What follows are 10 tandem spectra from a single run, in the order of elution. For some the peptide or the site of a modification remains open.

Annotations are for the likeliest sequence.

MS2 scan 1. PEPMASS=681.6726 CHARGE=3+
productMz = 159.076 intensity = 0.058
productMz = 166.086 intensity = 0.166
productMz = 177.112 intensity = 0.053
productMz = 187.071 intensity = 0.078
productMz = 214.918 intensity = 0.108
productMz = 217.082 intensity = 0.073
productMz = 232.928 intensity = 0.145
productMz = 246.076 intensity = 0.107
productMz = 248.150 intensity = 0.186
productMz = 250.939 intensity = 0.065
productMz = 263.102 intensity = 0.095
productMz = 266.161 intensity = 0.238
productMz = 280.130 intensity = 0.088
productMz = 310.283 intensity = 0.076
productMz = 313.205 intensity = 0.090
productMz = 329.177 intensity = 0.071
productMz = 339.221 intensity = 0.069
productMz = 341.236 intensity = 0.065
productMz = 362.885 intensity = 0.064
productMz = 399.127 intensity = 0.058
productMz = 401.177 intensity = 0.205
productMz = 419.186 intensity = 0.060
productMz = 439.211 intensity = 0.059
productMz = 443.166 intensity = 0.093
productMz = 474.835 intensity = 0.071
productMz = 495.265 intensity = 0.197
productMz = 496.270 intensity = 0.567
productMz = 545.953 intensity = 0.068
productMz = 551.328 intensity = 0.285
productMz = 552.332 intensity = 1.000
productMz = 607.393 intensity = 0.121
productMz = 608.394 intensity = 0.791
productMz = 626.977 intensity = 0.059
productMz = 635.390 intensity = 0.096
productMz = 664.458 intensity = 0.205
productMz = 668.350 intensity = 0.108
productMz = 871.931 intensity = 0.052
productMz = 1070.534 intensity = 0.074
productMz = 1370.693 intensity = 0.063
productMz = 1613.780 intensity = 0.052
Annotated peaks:
166.086 → y1
280.130 → y2
266.161 → b2
668.350 → b11 2+
263.102 → y2-NH3
248.150 → b2-H2O
Leading candidate: HKSEVAHRFKDLGEENF
Chance of being right: 90%
Competing matches: n/a
Elemental formula: C90H135N27O28 | Backbone bonds with an ion: 4 of 16 | Taxon: Homo sapiens | Residues the ladder does not order: H1-K2, S3-D11, L12-E15

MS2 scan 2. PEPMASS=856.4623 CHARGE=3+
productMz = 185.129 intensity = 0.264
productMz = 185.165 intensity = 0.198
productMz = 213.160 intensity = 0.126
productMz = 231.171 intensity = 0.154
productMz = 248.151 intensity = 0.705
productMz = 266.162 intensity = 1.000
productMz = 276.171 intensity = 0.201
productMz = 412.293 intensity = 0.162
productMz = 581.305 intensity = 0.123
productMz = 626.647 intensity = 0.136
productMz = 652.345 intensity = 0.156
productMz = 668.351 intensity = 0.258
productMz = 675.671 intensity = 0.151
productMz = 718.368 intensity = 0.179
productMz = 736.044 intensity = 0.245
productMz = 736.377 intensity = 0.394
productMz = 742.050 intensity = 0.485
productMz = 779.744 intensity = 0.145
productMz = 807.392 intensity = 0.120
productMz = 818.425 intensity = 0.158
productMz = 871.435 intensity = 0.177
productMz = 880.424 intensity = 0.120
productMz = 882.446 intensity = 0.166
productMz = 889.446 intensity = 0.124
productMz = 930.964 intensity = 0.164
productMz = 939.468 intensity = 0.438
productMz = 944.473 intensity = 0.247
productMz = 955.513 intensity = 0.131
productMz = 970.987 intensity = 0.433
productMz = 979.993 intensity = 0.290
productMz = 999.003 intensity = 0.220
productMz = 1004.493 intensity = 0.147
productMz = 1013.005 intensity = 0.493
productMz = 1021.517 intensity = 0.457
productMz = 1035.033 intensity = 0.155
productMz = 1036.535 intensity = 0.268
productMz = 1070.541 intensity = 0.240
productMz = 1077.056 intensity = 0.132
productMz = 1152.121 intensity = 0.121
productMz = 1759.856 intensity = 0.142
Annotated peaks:
231.171 → y2
266.162 → b2
581.305 → b5
652.345 → b6
668.351 → b11 2+
882.446 → b15 2+
939.468 → b16 2+
1013.005 → b17 2+
1077.056 → b18 2+
213.160 → y2-H2O
248.151 → b2-H2O
930.964 → b16-NH3 2+
1004.493 → b17-NH3 2+
412.293 → internal-KALV
Leading candidate: HKSEVAHRFKDLGEENFKALVL
Chance of being right: 90%
Competing matches: n/a
Elemental formula: C116H183N33O33 | Backbone bonds with an ion: 9 of 21 | Taxon: Homo sapiens | Residues the ladder does not order: H1-K2, S3-V5, H7-D11, L12-E15, A19-L20, V21-L22

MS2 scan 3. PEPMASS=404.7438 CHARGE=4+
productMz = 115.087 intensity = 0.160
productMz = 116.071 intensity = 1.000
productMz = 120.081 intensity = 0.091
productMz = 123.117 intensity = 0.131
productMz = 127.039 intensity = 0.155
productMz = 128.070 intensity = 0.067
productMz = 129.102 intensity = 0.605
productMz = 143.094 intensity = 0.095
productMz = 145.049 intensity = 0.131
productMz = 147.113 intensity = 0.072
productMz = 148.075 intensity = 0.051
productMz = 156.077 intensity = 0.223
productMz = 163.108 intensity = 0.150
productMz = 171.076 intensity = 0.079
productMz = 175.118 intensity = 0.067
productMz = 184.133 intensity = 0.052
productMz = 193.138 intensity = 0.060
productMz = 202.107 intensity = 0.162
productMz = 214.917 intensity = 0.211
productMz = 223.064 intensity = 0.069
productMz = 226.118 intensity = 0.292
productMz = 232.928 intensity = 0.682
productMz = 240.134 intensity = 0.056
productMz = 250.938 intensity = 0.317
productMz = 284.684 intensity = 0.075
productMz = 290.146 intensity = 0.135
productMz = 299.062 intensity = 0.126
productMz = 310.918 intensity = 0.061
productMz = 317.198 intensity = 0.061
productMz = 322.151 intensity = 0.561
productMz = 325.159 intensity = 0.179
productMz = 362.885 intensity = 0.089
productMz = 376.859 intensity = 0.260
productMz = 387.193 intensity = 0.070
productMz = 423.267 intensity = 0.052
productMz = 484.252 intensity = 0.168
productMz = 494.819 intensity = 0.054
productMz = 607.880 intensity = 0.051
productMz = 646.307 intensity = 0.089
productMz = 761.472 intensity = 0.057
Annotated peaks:
116.071 → y1
761.472 → b6
494.819 → b8 2+
Leading candidate: LVRYTKKVPQVSTP
Chance of being right: 60%
Competing matches: n/a

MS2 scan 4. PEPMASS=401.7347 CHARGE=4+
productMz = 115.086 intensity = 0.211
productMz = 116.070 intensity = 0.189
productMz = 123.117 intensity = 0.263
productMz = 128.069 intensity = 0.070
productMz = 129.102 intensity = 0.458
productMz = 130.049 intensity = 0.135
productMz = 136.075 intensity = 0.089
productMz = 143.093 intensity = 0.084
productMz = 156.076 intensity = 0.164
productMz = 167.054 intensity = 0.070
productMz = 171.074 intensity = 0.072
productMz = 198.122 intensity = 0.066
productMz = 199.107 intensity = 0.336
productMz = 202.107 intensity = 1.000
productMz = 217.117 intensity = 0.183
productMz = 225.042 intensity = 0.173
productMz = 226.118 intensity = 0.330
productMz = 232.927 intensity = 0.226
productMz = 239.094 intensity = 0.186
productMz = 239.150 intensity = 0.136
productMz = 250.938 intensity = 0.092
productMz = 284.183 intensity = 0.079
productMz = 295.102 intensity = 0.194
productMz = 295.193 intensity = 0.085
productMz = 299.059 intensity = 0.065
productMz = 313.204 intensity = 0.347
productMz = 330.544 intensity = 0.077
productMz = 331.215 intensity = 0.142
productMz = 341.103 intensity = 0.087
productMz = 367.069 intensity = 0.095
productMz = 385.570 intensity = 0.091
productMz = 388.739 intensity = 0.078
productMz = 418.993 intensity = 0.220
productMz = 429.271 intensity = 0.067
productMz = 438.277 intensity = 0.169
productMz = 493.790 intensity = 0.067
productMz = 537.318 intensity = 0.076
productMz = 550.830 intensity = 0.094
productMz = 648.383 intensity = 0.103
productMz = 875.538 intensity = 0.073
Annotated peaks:
217.117 → y2
648.383 → b5
388.739 → b6 2+
875.538 → b7
438.277 → b7 2+
550.830 → b9 2+
199.107 → y2-H2O
239.150 → b2-NH3
429.271 → b7-H2O 2+
136.075 → imm Y
Leading candidate: VRYTKKVPQVSTPT
Chance of being right: 90%
Competing matches: n/a
Elemental formula: C72H122N20O21 | Backbone bonds with an ion: 5 of 13 | Taxon: Homo sapiens | Residues the ladder does not order: V1-K5, P8-Q9, V10-T12, P13-T14

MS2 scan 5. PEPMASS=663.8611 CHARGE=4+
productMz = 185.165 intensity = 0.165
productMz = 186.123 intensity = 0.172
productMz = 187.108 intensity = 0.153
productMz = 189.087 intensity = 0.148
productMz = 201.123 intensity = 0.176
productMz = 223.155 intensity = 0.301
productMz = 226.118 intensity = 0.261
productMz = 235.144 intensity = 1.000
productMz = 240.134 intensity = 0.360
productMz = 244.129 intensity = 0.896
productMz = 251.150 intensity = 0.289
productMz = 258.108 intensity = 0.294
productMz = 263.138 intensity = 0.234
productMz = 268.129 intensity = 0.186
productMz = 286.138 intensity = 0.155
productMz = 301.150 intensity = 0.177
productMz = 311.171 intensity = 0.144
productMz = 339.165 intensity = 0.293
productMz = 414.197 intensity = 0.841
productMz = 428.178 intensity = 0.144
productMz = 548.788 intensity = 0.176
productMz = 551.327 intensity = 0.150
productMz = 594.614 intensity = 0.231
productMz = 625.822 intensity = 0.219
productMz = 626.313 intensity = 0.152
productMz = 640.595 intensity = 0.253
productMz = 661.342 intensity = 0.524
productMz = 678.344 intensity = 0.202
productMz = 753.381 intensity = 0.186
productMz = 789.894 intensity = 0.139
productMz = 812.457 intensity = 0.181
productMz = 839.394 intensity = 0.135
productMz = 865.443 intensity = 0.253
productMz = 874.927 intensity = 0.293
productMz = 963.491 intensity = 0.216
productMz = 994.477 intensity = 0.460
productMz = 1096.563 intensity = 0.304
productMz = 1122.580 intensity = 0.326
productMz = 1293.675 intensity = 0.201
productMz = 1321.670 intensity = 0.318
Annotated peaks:
865.443 → y7
994.477 → y8
1122.580 → y9
263.138 → b2
678.344 → b6
235.144 → a2
Leading candidate: YVEKGTQGKIVDLVKELDRDTVF
Chance of being right: 60%
Competing matches: n/a

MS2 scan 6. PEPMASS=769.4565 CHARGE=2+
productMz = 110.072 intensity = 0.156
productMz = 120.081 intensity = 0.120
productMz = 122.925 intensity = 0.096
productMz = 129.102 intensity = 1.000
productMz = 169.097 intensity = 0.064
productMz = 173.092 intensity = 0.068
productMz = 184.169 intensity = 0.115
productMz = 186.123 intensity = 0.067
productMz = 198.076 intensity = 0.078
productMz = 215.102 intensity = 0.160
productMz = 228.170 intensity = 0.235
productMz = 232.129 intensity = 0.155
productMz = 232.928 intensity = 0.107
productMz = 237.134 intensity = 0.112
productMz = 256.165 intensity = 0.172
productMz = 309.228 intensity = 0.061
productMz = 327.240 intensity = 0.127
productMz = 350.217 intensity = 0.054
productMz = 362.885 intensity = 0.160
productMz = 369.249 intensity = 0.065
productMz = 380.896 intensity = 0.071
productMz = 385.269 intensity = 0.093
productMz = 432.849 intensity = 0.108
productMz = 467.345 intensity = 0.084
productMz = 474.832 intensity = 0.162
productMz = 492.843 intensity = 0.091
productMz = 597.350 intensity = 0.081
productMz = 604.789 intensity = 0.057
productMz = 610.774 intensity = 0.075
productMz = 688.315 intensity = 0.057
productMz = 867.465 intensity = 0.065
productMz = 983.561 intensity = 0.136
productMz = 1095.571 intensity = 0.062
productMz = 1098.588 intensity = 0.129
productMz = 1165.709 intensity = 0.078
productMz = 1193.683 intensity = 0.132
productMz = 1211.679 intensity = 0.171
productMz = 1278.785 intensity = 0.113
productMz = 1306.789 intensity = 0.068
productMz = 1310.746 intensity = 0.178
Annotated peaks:
232.129 → y2
983.561 → y10
1098.588 → y11
1211.679 → y12
1310.746 → y13
228.170 → b2
327.240 → b3
1193.683 → b12
597.350 → b12 2+
1306.789 → b13
215.102 → y2-NH3
309.228 → b3-H2O
1165.709 → a12
1278.785 → a13
Leading candidate: VKVLDAVRGSPAINV
Chance of being right: 90%
Competing matches: n/a
Elemental formula: C68H120N20O20 | Backbone bonds with an ion: 6 of 14 | Taxon: Homo sapiens | Residues the ladder does not order: V1-K2, A6-A12, N14-V15

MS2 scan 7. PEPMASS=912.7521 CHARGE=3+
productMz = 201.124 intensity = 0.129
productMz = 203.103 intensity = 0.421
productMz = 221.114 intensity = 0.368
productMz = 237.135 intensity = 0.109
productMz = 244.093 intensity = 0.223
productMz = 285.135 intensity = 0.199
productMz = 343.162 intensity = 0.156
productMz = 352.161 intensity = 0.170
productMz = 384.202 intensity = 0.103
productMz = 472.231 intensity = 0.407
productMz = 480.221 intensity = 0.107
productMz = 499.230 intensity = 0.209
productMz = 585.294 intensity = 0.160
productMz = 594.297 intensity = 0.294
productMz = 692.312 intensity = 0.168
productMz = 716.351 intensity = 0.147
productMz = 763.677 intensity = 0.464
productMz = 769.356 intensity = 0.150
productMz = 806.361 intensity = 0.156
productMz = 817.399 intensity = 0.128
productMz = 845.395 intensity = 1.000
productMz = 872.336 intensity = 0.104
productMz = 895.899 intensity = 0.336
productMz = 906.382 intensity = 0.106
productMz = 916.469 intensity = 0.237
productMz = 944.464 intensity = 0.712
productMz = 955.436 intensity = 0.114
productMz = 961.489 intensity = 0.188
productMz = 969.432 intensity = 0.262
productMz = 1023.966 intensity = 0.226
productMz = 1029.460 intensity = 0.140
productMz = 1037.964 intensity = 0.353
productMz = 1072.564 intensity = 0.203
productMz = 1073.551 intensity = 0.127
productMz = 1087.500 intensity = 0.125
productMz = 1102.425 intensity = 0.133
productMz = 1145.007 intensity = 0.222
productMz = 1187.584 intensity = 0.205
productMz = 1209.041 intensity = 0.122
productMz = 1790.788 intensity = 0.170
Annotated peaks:
221.114 → y2
472.231 → b3
716.351 → b5
845.395 → b6
944.464 → b7
1072.564 → b8
1187.584 → b9
594.297 → b9 2+
1790.788 → b14
895.899 → b14 2+
969.432 → b15 2+
1037.964 → b16 2+
1087.500 → b17 2+
1145.007 → b18 2+
1209.041 → b19 2+
203.103 → y2-H2O
585.294 → b9-H2O 2+
817.399 → a6
916.469 → a7
201.124 → internal-VT
237.135 → internal-HV
244.093 → internal-DQ
285.135 → internal-FH
343.162 → internal-VDQ
352.161 → internal-HVD
384.202 → internal-FHV
480.221 → internal-HVDQ
499.230 → internal-DFHV
Leading candidate: WERPFEVKDTEEEDFHVDQVTT
Chance of being right: 99%
Competing matches: n/a
Elemental formula: C121H174N30O43 | Backbone bonds with an ion: 13 of 21 | Taxon: Homo sapiens | Residues the ladder does not order: W1-R3, P4-F5, T10-D14

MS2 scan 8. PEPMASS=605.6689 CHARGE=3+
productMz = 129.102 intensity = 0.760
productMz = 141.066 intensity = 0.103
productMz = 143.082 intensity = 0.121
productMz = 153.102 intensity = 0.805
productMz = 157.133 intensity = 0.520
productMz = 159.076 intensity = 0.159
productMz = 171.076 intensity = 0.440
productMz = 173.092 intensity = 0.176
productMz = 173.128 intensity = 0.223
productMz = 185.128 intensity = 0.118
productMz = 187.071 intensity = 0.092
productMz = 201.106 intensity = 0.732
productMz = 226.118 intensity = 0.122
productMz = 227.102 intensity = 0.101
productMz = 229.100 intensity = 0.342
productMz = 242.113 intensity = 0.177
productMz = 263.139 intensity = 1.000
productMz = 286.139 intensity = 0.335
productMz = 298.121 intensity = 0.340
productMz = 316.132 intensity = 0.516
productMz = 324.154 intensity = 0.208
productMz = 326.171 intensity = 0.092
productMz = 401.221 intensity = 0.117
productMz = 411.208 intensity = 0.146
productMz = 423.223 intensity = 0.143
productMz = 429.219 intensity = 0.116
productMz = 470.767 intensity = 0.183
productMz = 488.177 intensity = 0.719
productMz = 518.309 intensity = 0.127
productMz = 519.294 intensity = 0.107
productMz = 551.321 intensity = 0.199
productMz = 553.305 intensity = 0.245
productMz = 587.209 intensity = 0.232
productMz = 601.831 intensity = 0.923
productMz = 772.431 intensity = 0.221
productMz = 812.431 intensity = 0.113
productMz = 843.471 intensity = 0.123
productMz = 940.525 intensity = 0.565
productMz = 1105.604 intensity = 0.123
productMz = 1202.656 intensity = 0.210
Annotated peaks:
263.139 → y2
1105.604 → y9
553.305 → y9 2+
1202.656 → y10
601.831 → y10 2+
185.128 → b2
157.133 → a2
298.121 → internal-PMS-H2O
316.132 → internal-PMS
324.154 → internal-PPE
326.171 → internal-PEV
423.223 → internal-PPEV
429.219 → internal-IPMS
518.309 → internal-KFNK
551.321 → internal-PPEVK
Leading candidate: AIPMSIPPEVKFNKPF
Chance of being right: 90%
Competing matches: n/a
Elemental formula: C87H135N19O21S | Backbone bonds with an ion: 4 of 15 | Taxon: Homo sapiens | Residues the ladder does not order: A1-I2, P3-I6, P8-K14, P15-F16

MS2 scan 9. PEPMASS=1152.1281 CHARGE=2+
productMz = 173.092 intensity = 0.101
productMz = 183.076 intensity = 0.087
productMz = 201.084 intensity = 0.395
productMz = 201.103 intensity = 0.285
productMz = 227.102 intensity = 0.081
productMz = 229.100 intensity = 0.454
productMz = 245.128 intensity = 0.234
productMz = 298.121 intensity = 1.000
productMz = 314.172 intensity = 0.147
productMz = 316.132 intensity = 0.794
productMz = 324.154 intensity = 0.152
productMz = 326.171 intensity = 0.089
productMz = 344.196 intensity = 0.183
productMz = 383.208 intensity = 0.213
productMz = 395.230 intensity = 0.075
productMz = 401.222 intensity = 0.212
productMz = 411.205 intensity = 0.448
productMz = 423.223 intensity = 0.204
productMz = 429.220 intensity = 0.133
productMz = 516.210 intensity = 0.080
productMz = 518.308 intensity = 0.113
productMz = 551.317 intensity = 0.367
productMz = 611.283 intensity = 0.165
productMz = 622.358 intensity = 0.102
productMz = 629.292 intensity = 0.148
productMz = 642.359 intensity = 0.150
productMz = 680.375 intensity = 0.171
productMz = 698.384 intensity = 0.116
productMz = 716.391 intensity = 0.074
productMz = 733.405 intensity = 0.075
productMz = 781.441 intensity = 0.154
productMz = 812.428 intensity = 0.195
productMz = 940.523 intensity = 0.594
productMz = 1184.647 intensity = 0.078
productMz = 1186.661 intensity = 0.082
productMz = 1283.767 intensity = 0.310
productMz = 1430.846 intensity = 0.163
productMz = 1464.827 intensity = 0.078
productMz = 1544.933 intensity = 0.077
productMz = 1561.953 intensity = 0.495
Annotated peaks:
622.358 → y5
1464.827 → y12
781.441 → y13 2+
201.084 → b2
314.172 → b3
629.292 → b6
183.076 → b2-H2O
611.283 → b6-H2O
173.092 → a2
Leading candidate: EAIPMSIPPEVKFNKPFVFL
Chance of being right: 90%
Competing matches: n/a
Elemental formula: C112H171N23O27S | Backbone bonds with an ion: 6 of 19 | Taxon: Homo sapiens | Residues the ladder does not order: E1-A2, P4-S6, P9-K15, P16-L20

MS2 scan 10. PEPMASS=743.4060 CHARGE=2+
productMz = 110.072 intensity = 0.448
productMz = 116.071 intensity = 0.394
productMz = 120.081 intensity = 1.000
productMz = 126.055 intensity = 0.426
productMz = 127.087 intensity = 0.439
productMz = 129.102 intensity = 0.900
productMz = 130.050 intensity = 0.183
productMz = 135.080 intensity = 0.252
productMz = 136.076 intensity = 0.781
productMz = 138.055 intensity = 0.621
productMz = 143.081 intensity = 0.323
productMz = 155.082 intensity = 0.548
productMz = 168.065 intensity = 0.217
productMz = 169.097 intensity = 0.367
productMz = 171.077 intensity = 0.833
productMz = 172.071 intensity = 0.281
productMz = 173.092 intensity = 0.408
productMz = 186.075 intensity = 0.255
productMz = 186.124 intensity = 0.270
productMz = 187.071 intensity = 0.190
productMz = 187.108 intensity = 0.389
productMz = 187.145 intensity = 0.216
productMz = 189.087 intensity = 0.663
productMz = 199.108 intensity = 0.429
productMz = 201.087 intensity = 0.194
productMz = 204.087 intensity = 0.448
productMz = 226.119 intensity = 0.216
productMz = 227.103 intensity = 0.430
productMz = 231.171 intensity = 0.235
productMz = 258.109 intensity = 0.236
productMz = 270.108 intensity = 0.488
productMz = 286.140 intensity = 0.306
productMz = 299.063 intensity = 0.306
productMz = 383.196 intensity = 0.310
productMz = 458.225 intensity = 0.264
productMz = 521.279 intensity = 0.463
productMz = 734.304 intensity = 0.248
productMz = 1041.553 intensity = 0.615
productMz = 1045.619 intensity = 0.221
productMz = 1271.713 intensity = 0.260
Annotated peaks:
231.171 → y2
1045.619 → y9
1271.713 → y11
187.108 → a2
120.081 → imm F
Leading candidate: VDPENFRLLGNVL
Chance of being right: 90%
Competing matches: n/a
Elemental formula: C67H108N18O20 | Backbone bonds with an ion: 3 of 12 | Residues the ladder does not order: V1-D2, P3-E4, N5-N11, V12-L13

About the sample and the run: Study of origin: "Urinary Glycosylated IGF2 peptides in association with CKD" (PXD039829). Sample organism: Homo sapiens. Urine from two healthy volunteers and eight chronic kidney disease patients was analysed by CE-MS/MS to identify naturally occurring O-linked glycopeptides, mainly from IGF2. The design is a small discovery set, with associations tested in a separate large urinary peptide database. Urine diluted with urea/NH4OH/SDS, 20 kDa ultrafiltration, PD-10 desalting, lyophilised, reconstituted in water; CE-MS/MS on Orbitrap Velos, positive mode, HCD top 20. Sample details: material: urine; method: CE-MS/MS, Orbitrap Velos, positive mode, HCD. Was there a digestion step? No, the peptides were measured without protease treatment.